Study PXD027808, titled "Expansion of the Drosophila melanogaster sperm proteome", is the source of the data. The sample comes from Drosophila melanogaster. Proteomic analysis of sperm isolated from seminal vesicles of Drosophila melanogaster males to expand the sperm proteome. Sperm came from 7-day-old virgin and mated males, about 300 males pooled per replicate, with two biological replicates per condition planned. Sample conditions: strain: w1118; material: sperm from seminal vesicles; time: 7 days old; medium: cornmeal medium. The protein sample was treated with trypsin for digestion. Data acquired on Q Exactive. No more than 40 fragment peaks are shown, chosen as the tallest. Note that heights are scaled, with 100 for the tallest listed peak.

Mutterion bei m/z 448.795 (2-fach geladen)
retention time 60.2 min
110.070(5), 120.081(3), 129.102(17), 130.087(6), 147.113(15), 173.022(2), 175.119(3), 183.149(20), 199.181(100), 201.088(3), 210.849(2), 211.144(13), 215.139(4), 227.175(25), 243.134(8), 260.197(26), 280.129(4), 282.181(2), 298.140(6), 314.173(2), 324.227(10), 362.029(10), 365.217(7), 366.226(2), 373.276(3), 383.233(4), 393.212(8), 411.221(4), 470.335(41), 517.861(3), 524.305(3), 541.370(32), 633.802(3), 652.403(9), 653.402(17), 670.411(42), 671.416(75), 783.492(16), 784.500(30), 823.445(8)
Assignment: LLEAPILK
Est. probability: 0.50
Other contenders: ILEAPLLK 0.50
The I/L forms fit the peaks equally well.
Neutral mass: 895.575 Da
Ion assignments, taking the likeliest candidate:
ion	m/z
y1-H2O	129.102
y1-NH3	130.087
y1	147.113
int. PI-CO	183.149
a2	199.181
int. EA	201.088
int. PI	211.144
int. LE-CO	215.139
b2	227.175
int. LE	243.134
y2	260.197
int. EAP-H2O	280.129
int. API	282.181
int. EAP	298.140
int. LEA	314.173
int. PIL	324.227
y3	373.276
int. LEAP	411.221
y4	470.335
b5	524.305
y5	541.370
y6-H2O	652.403
y6	670.411
y7	783.492